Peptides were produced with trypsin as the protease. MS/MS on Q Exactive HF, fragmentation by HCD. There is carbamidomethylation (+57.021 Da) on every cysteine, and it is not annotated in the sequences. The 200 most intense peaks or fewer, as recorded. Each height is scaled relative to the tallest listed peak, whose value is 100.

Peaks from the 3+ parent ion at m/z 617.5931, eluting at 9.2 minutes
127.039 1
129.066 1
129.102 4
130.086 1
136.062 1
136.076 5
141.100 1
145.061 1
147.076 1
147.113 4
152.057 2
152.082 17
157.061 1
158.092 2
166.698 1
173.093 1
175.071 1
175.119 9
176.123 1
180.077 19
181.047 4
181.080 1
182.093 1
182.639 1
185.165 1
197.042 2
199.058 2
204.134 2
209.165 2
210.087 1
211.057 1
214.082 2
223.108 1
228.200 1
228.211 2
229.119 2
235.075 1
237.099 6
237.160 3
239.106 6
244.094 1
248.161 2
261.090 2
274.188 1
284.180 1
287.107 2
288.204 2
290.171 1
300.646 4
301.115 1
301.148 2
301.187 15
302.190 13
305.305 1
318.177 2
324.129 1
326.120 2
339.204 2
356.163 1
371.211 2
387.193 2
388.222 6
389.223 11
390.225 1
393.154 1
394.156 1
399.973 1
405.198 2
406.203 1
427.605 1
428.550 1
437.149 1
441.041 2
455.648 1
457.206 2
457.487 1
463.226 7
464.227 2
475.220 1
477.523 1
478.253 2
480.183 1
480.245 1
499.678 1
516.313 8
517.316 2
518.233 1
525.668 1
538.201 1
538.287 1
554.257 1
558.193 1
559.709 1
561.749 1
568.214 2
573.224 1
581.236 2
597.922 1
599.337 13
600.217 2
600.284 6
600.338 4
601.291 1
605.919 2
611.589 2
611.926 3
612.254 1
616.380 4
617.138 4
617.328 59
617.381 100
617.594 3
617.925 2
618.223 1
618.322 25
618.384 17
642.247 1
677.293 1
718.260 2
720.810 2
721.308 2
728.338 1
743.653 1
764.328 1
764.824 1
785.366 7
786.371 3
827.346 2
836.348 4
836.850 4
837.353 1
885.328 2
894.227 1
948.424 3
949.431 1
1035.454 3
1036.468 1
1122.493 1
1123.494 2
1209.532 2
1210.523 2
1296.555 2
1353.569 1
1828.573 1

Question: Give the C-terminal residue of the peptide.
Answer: That is arginine (R).

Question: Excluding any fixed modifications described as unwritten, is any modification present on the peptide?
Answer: Yes, the peptide carries acetylation on the N-terminus.

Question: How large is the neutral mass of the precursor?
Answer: First m/z − 1.00728, then × 3: 1849.757 Da.

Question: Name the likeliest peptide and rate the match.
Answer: [+42.0106]-HGSSSGSSSSYGQHGSGSR [90%]

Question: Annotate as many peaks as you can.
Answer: y(1) = 175.119, y(5) = 463.226, y(6) = 600.284, y(6)(2+) = 300.646, y(7) = 728.338, y(8) = 785.366, y(9) = 948.424, y(10) = 1035.454, y(10)(2+) = 518.233, y(11) = 1122.493, y(11)(2+) = 561.749, y(12) = 1209.532, y(13) = 1296.555, y(14) = 1353.569, y(14)(2+) = 677.293, y(15)(2+) = 720.810, y(16)(2+) = 764.328, y(18)(2+) = 836.348, b(1) = 180.077, b(2) = 237.099, b(3) = 324.129, b(7) = 642.247, y(1)-NH3 = 158.092, y(5)-H2O(2+) = 223.108, y(7)-NH3(2+) = 356.163, y(18)-H2O(2+) = 827.346, b(4)-H2O = 393.154, b(5)-H2O = 480.183, b(10)-H2O = 885.328, a(1) = 152.082, p-H2O(3+) = 611.589, p(3+) = 617.594, internal GS = 145.061, internal SS-CO = 147.076, internal SS-H2O = 157.061, internal SS = 175.071, imm(Y) = 136.076, y(1) 13C = 176.123, b(1) 13C = 181.080, y(6)(2+) 13C = 301.148, y(5) 13C = 464.227, y(6) 13C = 601.291, p-H2O(3+) 13C = 611.926, p(3+) 13C = 617.925, y(15)(2+) 13C = 721.308, y(16)(2+) 13C = 764.824, y(8) 13C = 786.371, y(18)(2+) 13C = 836.850, y(18)(2+) 13C2 = 837.353, y(9) 13C = 949.431, y(11) 13C = 1123.494

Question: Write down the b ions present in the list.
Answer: b1, b2, b3 and b7.